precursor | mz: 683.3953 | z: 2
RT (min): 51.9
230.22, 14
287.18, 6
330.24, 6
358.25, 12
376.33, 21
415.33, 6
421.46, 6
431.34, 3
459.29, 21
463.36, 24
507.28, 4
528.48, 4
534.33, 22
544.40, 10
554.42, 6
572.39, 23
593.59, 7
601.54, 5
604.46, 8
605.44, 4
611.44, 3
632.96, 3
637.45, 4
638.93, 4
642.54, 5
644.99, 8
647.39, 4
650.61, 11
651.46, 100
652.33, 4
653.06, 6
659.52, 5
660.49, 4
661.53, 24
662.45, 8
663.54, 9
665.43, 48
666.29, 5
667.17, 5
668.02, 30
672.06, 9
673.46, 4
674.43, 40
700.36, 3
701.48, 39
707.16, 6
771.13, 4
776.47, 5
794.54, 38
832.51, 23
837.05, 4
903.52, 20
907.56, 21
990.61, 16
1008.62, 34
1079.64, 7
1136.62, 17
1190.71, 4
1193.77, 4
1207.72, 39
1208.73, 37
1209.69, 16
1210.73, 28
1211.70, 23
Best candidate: (tmt)-GATIEMASK(tmt) [0.99]
Modifications: a TMT 6/10/11-plex tag on the N-terminus and a TMT 6/10/11-plex tag on K9
Molecular formula: C53[13C]8H106N12[15N]2O18S
Calculated monoisotopic mass: 1364.7739 Da
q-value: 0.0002
Order taken from the database: none
Annotated peaks:
  665.43 y4+
  674.43 parent-H2O++
  701.48 b5+
  794.54 y5+
  1008.62 y7+
  463.36 y2+
  832.51 b6+
  572.39 b4+
  534.33 y3+
  376.33 y1+
  907.56 y6+
  459.29 b3+
  903.52 b7+
  990.61 b8+ or y7-H2O+
  358.25 b2+
  544.40 a4+
  1079.64 y8+
  330.24 a2+
  554.42 b4-H2O+
  287.18 b1+
  776.47 y5-H2O+
  666.29 y4+ isotope
  647.39 y4-H2O+
  673.46 a5+
  431.34 a3+

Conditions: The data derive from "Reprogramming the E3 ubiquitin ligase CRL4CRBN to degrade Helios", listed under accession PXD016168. The sample was taken from Homo sapiens. Experimental condition: run type: fraction series; strain: Jurkat; material: cells; health: T-cell acute lymphoblastic leukemia cell line; time: 4 hours; tmt channels: vehicle (DMSO) x3, ALV1 1 µM, ALV2 1 µM; fraction: 22. Protein cleavage by trypsin. The fragmentation method was CID, and the measurements were made on Orbitrap Fusion Lumos. Fragments were measured at unit resolution, so match them within 0.5 m/z.